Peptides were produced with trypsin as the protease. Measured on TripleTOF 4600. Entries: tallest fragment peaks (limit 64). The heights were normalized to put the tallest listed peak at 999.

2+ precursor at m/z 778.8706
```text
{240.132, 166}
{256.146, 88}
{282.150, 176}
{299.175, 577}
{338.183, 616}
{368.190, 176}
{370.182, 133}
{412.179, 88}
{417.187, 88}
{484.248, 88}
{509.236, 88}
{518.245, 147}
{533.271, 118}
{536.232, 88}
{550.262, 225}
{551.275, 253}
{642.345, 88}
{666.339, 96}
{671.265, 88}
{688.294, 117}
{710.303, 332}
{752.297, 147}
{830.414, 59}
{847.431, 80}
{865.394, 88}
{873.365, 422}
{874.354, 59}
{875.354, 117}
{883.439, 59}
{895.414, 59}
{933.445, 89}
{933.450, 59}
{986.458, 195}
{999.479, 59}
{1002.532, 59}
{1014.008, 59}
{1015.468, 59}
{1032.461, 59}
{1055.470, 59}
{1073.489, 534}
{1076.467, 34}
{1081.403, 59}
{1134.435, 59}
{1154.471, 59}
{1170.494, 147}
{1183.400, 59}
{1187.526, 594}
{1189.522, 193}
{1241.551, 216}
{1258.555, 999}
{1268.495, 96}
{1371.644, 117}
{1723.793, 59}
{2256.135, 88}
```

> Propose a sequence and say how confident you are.
NALANSLYC(cam)PDYR
Reliability: 99%
Competing matches: none found

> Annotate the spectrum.
338.18: y2+
550.26: y4+
710.30: y5+
873.37: y6+
986.46: y7+
1073.49: y8+
1187.53: y9+
1258.56: y10+
1371.64: y11+
299.18: b3+
484.25: b5+
847.43: b8+
1055.47: y8-H2O+
1170.49: y9-NH3+
1241.55: y10-NH3+
282.15: b3-NH3+
830.41: b8-NH3+

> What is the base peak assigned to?
Ion y10+ is the peak at m/z 1258.555: the last 10 residues (ANSLYCPDYR), charge 1+.

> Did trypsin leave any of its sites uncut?
No site was missed.

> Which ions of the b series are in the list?
b3, b5 and b8.